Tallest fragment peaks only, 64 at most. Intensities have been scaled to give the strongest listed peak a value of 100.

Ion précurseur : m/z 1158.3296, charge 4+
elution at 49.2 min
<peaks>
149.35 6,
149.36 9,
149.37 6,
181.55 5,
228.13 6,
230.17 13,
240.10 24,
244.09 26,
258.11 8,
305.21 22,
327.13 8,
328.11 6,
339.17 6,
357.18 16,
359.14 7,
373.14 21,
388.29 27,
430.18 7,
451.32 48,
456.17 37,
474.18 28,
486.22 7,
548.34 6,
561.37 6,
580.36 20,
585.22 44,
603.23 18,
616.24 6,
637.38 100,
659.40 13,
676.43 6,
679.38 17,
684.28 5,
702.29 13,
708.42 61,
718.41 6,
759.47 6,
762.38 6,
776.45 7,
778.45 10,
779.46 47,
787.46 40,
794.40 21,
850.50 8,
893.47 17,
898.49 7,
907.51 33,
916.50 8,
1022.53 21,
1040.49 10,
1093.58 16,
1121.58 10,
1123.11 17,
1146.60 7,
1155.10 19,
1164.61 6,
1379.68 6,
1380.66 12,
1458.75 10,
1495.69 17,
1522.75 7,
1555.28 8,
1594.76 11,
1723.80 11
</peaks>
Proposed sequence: [+42.0106]-SQDTEVDMK[+304.2071]DVELNELEPEK[+304.2071]QPM[+15.9949]NAADGAAAGEK[+304.2071] (99%)
Calculated mass: 4629.2884 Da; Mass error: +0.2 ppm; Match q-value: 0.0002; Source protein: Amino acid transporter heavy chain SLC3A2 (Slc3a2, P10852); Observed mass: 4629.289 Da
Identified fragments: {"int(LN)": 228.13, "b2-H2O+": 240.10, "int(QD)": 244.09, "b2+": 258.11, "cleaved tag": 305.21, "int(ELN-H2O)": 339.17, "int(ELN)": 357.18, "int(PM[+15.9949]N)": 359.14, "b3+": 373.14, "int(PM[+15.9949]NA)": 430.18, "y1+": 451.32, "b4-H2O+": 456.17, "b4+": 474.18, "int(ELNE)": 486.22, "int(K[+304.2071]D)": 548.34, "int(K[+304.2071]Q)": 561.37, "y2+": 580.36, "b5-H2O+": 585.22, "b5+": 603.23, "int(PM[+15.9949]NAAD)": 616.24, "y3+": 637.38, "int(PEK[+304.2071])": 659.40, "int(DMK[+304.2071])": 679.38, "b6-H2O+": 684.28, "b6+": 702.29, "y4+": 708.42, "int(K[+304.2071]DVE)": 776.45, "int(VDMK[+304.2071])": 778.45, "y5+": 779.46, "int(PEK[+304.2071]Q)": 787.46, "int(DMK[+304.2071]D)": 794.40, "y6+": 850.50, "y7+": 907.51, "b15++": 1040.49, "y9+": 1093.58, "y17-CH4SO++": 1123.11, "y10-H2O+": 1146.60, "y17++": 1155.10, "y10+": 1164.61, "b9+": 1380.66, "y13-CH4SO+": 1458.75, "b10+": 1495.69, "y13+": 1522.75, "b11+": 1594.76, "b12+": 1723.80}

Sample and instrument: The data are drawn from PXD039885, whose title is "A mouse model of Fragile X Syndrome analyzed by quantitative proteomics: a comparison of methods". The analysed material came from Mus musculus. Sample conditions: material: cerebellum; tmt mix: wild type and Fmr1 knockout. For digestion, trypsin was used. The spectra come from Orbitrap Eclipse, and fragmentation was by HCD.